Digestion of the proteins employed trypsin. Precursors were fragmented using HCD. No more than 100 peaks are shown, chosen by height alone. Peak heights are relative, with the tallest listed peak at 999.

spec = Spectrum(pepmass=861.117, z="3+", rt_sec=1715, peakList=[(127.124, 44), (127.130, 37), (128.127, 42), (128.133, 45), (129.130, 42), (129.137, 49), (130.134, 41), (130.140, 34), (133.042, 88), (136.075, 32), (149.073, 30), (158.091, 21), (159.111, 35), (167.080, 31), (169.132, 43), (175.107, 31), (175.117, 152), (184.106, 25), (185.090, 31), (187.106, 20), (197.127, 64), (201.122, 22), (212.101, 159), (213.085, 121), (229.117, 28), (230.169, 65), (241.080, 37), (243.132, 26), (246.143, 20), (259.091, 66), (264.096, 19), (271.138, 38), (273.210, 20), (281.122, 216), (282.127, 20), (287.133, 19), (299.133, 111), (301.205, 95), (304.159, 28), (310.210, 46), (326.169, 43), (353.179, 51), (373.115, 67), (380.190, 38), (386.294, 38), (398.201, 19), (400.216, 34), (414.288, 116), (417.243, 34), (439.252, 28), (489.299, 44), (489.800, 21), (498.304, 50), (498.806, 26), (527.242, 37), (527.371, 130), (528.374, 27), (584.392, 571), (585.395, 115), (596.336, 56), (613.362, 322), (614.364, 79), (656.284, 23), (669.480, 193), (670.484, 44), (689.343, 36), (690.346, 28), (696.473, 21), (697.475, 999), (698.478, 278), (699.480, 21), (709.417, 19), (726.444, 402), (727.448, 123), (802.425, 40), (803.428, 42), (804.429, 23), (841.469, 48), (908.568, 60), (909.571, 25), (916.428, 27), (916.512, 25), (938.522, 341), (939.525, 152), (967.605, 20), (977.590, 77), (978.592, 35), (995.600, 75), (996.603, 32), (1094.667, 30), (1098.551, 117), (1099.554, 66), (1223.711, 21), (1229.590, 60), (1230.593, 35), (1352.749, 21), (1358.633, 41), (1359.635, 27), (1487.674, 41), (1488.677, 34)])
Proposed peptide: [TMT6plex]-AILGLPNSVEEMC[Carbamidomethyl]PDIPVLER
ID confidence: 99%
Formula: C110[13C]4H190N27[15N]O35S2
Theoretical neutral mass: 2580.3494 Da
Backbone bonds with an ion: 18 of 20
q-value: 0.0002
Order not fixed by the main ion series: P6-N7, P17-V18
Peak labels:
| m/z | ion |
|---|---|
| 175.117 | y1 |
| 304.159 | y2 |
| 417.243 | y3 |
| 613.362 | y5 |
| 726.444 | y6 |
| 841.469 | y7 |
| 938.522 | y8 |
| 1098.551 | y9 |
| 1229.590 | y10 |
| 1358.633 | y11 |
| 1487.674 | y12 |
| 301.205 | b1 |
| 414.288 | b2 |
| 527.371 | b3 |
| 584.392 | b4 |
| 697.475 | b5 |
| 908.568 | b7 |
| 995.600 | b8 |
| 1094.667 | b9 |
| 1223.711 | b10 |
| 1352.749 | b11 |
| 158.091 | y1-NH3 |
| 287.133 | y2-NH3 |
| 400.216 | y3-NH3 |
| 498.304 | y4-H2O |
| 596.336 | y5-NH3 |
| 709.417 | y6-NH3 |
| 977.590 | b8-H2O |
| 273.210 | a1 |
| 386.294 | a2 |
| 669.480 | a5 |
| 967.605 | a8 |
| 159.111 | internal SV-CO |
| 169.132 | internal PV-CO |
| 184.106 | internal PN-CO |
| 185.090 | internal PD-CO |
| 187.106 | internal SV |
| 197.127 | internal PV |
| 201.122 | internal VE-CO |
| 212.101 | internal PN |
| 213.085 | internal PD |
| 229.117 | internal VE |
| 241.080 | internal EE-H2O |
| 243.132 | internal LE |
| 259.091 | internal EE |
| 281.122 | internal PNS-H2O |
| 299.133 | internal PNS |
| 310.210 | internal IPV |
| 326.169 | internal PDI |
| 373.115 | internal C[Carbamidomethyl]PD |
| 398.201 | internal PNSV |
| 439.252 | internal PVLE |
| 527.242 | internal PNSVE |
| 656.284 | internal PNSVEE |
| 133.042 | imm(C(cam)) |
| 230.169 | intact tag |
| 127.124 | reporter |
| 127.130 | reporter |
| 128.127 | reporter |
| 128.133 | reporter |
| 129.130 | reporter |
| 129.137 | reporter |
| 130.134 | reporter |
| 130.140 | reporter |
| 282.127 | internal PNS-H2O 13C |
| 528.374 | b3 13C |
| 585.395 | b4 13C |
| 614.364 | y5 13C |
| 670.484 | a5 13C |
| 698.478 | b5 13C |
| 699.480 | b5 13C2 |
| 727.448 | y6 13C |
| 909.571 | b7 13C |
| 939.525 | y8 13C |
| 978.592 | b8-H2O 13C |
| 996.603 | b8 13C |
| 1099.554 | y9 13C |
| 1230.593 | y10 13C |
| 1359.635 | y11 13C |
| 1488.677 | y12 13C |